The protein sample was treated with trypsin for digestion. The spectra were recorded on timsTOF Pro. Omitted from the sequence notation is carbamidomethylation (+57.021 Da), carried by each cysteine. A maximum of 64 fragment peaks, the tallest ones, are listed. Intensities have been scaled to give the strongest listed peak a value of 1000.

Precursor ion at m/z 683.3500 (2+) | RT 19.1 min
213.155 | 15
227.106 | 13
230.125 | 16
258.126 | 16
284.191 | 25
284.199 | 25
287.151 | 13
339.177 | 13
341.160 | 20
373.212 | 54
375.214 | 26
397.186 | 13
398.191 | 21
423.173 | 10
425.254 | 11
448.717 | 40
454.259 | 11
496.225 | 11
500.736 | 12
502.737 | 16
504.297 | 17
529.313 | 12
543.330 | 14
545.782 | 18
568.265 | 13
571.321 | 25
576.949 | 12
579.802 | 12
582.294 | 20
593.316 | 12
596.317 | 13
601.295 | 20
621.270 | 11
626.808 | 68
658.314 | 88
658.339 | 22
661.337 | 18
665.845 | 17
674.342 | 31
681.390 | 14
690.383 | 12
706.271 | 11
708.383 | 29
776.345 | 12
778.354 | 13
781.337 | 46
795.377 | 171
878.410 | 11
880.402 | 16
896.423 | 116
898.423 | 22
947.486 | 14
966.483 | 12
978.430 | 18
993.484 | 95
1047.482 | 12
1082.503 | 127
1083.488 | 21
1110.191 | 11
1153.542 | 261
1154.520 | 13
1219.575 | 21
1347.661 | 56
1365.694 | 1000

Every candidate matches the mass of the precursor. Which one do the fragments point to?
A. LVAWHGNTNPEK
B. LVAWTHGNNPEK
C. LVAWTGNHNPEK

B
Ion types: b and y; matched: 10 for A, 16 for B and 13 for C.

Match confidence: very high
Assignments: 1365.694 = precursor, 1153.542 = y10, 795.377 = y7, 1082.503 = y9, 896.423 = y8, 993.484 = b9, 658.314 = y6, 626.808 = y11(2+), 373.212 = y3, 448.717 = y8(2+), 674.342 = precursor-H2O(2+), 708.383 = b6, 571.321 = b5, 284.199 = b3, 398.191 = y7(2+), 1219.575 = b11, 601.295 = y5, 545.782 = b10(2+), 258.126 = internal-AW, 543.330 = a5, 778.354 = y7-NH3, 568.265 = y10-H2O(2+), 690.383 = b6-H2O, 878.410 = y8-H2O, 423.173 = internal-HGNN